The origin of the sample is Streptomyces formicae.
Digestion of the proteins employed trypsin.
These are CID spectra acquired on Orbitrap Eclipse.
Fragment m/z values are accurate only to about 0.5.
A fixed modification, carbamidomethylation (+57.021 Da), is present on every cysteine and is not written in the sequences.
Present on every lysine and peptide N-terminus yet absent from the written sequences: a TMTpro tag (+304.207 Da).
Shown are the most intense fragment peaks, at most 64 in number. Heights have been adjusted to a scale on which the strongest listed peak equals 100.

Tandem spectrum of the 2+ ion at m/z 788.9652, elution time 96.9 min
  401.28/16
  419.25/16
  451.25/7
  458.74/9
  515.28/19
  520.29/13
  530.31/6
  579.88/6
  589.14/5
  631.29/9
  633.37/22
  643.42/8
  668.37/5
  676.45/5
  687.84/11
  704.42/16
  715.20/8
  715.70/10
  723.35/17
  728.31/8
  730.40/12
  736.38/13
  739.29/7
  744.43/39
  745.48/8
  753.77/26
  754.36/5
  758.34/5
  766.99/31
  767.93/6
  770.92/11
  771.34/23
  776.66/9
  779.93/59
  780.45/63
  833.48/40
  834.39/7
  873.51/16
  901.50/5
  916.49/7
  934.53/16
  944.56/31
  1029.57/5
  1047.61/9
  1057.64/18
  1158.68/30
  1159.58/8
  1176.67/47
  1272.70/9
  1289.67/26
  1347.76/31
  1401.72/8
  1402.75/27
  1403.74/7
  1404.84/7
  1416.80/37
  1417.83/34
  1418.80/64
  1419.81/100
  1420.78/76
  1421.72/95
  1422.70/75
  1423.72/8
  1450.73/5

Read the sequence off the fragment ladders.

The precursor appears at m/z 788.9652 with charge 2+; its neutral mass is 1575.916 Da.

Take water plus a proton (19.018) as the start and read the y series from the C-terminus:
y? 401.28: +382.26 = a gap of unknown composition
y? 530.31: +129.03 = E
y? 643.42: +113.11 = L/I
y? 744.43: +101.01 = T
y? 873.51: +129.08 = E
y? 944.56: +71.05 = A
y? 1057.64: +113.08 = L/I
y? 1158.68: +101.04 = T
Step from the last y ion to MH+: 418.24 = N with the terminal +304.21

b ions, from the N-terminus, starting at a proton (1.007):
b1 419.25: +418.24 = N with the terminal +304.21
b2 520.29: +101.04 = T
b3 633.37: +113.08 = L/I
b4 704.42: +71.05 = A
b5 833.48: +129.06 = E
b6 934.53: +101.05 = T
b7 1047.61: +113.08 = L/I
b8 1176.67: +129.06 = E
b9 1289.67: +113.00 = L/I
b10 1402.75: +113.08 = L/I
Interval from the last b ion to the full peptide (MH+ less H2O): 156.16 = R

The assignment is NTLAETLELLR, and calculation gives its mass as 1575.916 Da. The mass differences alone cannot distinguish L from I.

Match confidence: high, 99%
Ion assignments:
y3 401.28
b1 419.25
b2 520.29
y4 530.31
y10++ 579.88
b3 633.37
y5 643.42
a4 676.45
b4 704.42
y6 744.43
y6 M+1 745.48
precursor-H2O++ 780.45
b5 833.48
b5 M+1 834.39
y7 873.51
b6-H2O 916.49
b6 934.53
y8 944.56
b7-H2O 1029.57
b7 1047.61
y9 1057.64
y10 1158.68
b8 1176.67
b9-NH3 1272.70
b9 1289.67
b10 1402.75
b10 M+1 1403.74